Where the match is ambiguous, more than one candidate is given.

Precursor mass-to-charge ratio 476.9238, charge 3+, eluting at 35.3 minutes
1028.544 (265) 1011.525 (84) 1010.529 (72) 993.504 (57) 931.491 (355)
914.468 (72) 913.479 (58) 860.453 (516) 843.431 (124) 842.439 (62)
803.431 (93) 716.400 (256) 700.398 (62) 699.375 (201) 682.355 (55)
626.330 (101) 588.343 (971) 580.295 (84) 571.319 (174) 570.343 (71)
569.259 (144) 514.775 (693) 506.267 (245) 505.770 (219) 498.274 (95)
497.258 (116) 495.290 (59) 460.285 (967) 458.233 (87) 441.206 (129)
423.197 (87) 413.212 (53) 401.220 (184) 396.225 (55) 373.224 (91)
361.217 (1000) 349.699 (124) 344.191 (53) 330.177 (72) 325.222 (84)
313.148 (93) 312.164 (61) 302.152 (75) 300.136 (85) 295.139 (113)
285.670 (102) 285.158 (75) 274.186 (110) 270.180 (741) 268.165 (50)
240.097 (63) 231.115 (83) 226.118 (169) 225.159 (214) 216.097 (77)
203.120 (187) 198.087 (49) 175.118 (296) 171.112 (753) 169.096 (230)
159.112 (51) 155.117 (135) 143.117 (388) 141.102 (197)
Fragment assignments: 175.118 y1; 274.186 y2; 361.217 y3; 460.285 y4; 588.343 y5; 716.400 y6; 803.431 y7; 860.453 y8; 931.491 y9; 1028.544 y10; 514.775 y10 2+; 580.295 y11 2+; 171.112 b2; 270.180 b3; 401.220 b4; 498.274 b5; 626.330 b7; 344.191 y3-NH3; 571.319 y5-NH3; 285.670 y5-H2O 2+; 699.375 y6-NH3; 349.699 y6-H2O 2+; 842.439 y8-H2O; 843.431 y8-NH3; 913.479 y9-H2O; 914.468 y9-NH3; 1010.529 y10-H2O; 1011.525 y10-NH3; 505.770 y10-H2O 2+; 506.267 y10-NH3 2+; 143.117 a2; 373.224 a4; 141.102 int(PA-CO); 169.096 int(PA); 198.087 int(SQ-H2O); 203.120 int(VM-CO); 216.097 int(SQ); 226.118 int(PAG); 231.115 int(VM); 300.136 int(MPA); 302.152 int(AVM); 313.148 int(PAGS); 441.206 int(PAGSQ)
Assignment: VAVMPAGSQQVSVR [0.99]
Modified residues: none
Molecular formula: C60H105N19O19S
Error: -4.1 ppm
Intensity explained: 86%
Cleavages seen: 12 of 13
From protein: Starch-binding domain-containing protein 1 (STBD1, O95210)
Residues: 254-267
Taxon: Homo sapiens
Precursor neutral mass: 1427.750 Da

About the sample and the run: Species sampled: Homo sapiens. The sample was digested using trypsin. Spectra were acquired by HCD fragmentation.